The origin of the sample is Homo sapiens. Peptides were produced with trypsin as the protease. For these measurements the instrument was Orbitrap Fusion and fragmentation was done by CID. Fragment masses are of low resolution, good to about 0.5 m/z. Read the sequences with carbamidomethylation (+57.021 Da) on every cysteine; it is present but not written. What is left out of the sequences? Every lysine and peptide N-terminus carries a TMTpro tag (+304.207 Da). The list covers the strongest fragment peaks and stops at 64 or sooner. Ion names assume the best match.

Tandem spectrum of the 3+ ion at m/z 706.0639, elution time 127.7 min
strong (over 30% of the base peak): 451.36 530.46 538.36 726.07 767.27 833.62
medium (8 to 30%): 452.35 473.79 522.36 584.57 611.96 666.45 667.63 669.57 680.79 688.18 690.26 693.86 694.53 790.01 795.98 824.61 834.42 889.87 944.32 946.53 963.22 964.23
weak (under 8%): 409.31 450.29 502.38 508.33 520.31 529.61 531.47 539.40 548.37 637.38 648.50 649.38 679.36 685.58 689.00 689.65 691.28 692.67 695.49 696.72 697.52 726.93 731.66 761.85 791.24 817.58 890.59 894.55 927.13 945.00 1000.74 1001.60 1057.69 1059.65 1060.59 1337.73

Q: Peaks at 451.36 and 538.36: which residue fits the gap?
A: Delta = 87.00; match: serine (S) (residue mass 87.03).

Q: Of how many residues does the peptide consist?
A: Length: 13 residues.

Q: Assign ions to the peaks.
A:
- 451.36: y1
- 538.36: y2
- 666.45: y3
- 894.55: y5
- 1057.69: y6
- 817.58: b5
- 946.53: b6
- 473.79: b6^2+
- 1059.65: b7
- 530.46: b7^2+
- 611.96: b8^2+
- 1337.73: b9
- 669.57: b9^2+
- 726.07: b10^2+
- 790.01: b11^2+
- 833.62: b12^2+
- 648.50: y3-H2O
- 649.38: y3-NH3
- 824.61: b12-H2O^2+
- 452.35: y1 iso1
- 539.40: y2 iso1
- 1060.59: b7 iso1

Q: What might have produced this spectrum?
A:
  GVQVEEIYDLQSK, 0.99

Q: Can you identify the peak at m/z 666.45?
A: The peak at m/z 666.45 comes from y3, that is, the last 3 residues (QSK), charge 1+.